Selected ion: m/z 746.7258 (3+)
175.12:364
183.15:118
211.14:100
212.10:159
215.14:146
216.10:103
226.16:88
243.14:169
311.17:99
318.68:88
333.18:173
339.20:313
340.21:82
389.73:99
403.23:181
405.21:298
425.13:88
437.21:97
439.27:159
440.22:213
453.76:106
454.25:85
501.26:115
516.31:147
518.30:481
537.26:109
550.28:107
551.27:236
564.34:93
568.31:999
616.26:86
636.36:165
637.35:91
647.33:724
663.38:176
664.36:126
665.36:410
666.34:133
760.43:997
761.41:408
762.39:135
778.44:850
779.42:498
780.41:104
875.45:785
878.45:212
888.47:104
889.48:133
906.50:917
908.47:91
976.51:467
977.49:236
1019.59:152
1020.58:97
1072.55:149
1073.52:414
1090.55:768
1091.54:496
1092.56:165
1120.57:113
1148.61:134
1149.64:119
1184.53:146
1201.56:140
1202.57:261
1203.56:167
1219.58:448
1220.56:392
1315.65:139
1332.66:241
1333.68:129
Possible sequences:
1) KPNVEPLQLENTDIELTER - 0.99
Mods: none
Calculated monoisotopic mass: 2237.1539 Da
Precursor error: +0.7 ppm
Intensity explained: 71%
Bonds covered: 15 of 18
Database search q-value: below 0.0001
Source protein: Oxidoreductase, pyridine nucleotide-disulfide, class I (SPD_1415, A0A0H2ZMK9)
Protein positions: 252-270
Order not fixed by the main ion series: K1-P2, N3-V4, T17-E18
What each peak is: b5 (568.31), y6 (760.43), b8 (906.50), b7 (778.44), y7 (875.45), y9 (1090.55), y5 (647.33), y4 (518.30), y8 (976.51), y10 (1219.58), y9-NH3 (1073.52), b6 (665.36), b7-NH3 (761.41), y1 (175.12), internal PLQ (339.20), y3 (405.21), y10-NH3 (1202.57), y11 (1332.66), b6^2 (333.18), internal LE (243.14), b4 (439.27), internal PN (212.10), b9 (1019.59), y9-H2O (1072.55), internal LT (215.14), y10-H2O (1201.56), y11-NH3 (1315.65), b10 (1148.61), b8-NH3 (889.48), internal PL-CO (183.15), y4-NH3 (501.26), y9-NH3^2 (537.26), b8^2 (453.76), internal NT (216.10), internal PL (211.14), internal PNV (311.17), b7^2 (389.73), b16-H2O^2 (908.47), b2 (226.16)

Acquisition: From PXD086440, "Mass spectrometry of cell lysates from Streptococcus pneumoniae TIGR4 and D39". Species listed for the study: Streptococcus pneumoniae TIGR4 and Streptococcus pneumoniae D39. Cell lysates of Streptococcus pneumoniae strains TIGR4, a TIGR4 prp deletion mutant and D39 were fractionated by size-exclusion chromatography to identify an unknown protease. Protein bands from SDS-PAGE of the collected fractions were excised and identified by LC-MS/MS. Proteins were digested with trypsin. Measured on Q Exactive HF.